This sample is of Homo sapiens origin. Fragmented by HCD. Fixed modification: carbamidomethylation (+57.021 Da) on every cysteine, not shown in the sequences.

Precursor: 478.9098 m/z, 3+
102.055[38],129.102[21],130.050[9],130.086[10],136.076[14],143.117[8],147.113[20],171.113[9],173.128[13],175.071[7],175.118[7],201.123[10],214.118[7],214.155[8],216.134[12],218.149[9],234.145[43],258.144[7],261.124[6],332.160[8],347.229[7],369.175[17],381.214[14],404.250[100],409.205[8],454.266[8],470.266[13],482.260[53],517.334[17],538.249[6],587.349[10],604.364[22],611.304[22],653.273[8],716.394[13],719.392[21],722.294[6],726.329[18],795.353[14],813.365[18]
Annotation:
  147.113 y(1)+ +K
  234.145 y(2)+ +S
  347.229 y(3)+ +L
  404.250 y(4)+ +G
  517.334 y(5)+ +I
  604.364 y(6)+ +S
  719.392 y(7)+ +D
  129.102 y(1)-H2O+
  130.086 y(1)-NH3+
  216.134 y(2)-H2O+
  258.144 internal-SIG
  102.055 imm. E
Rank 1: (ac)-M(ox)LNGLEDSIGLSK (near certain, 99%)
Modifications: acetylation on the N-terminus and oxidation on M1
Monoisotopic mass: 1433.7072 Da
Explained intensity: 48%
Bonds covered: 7 of 12
Protein: Leucine-rich PPR motif-containing protein, mitochondrial (LRPPRC, P42704)
Order not fixed by the main ion series: M1-E6